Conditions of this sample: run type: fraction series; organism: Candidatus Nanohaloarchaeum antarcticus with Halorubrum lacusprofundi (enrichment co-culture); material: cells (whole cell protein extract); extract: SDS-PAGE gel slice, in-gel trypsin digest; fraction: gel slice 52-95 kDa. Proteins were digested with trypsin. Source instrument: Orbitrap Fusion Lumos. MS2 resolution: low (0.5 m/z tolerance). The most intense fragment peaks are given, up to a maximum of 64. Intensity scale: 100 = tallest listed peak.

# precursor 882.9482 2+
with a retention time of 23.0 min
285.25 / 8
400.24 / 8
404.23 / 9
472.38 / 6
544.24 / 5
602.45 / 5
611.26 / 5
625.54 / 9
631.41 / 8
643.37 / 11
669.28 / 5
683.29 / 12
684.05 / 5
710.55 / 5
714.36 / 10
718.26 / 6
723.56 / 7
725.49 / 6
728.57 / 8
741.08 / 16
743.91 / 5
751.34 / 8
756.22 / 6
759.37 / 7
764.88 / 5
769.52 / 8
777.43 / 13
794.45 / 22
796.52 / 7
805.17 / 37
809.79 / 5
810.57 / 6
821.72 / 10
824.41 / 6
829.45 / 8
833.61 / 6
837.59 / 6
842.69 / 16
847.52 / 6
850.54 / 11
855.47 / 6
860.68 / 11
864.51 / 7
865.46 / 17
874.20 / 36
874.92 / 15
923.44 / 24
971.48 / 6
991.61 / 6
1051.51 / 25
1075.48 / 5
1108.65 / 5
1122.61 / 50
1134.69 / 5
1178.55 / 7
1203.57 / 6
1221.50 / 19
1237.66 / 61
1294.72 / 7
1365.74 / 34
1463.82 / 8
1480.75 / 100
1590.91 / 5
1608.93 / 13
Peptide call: (cam)-VKDKDAQEYNISAAR (0.80); alternatively VK(cam)DKDAQEYNISAAR (0.05)
Localization is not certain.
Assignments (best match): 285.25 b2, 400.24 b3, 404.23 y4, 631.41 y6, 643.37 b5, 683.29 y12^2, 714.36 b6, 741.08 y13^2, 777.43 y7-17, 794.45 y7, 805.17 y14^2, 824.41 b7-18, 874.20 p-18^2, 923.44 y8, 971.48 b8, 1051.51 y9, 1122.61 y10, 1134.69 b9, 1237.66 y11, 1365.74 y12, 1463.82 y13-17, 1480.75 y13, 1608.93 y14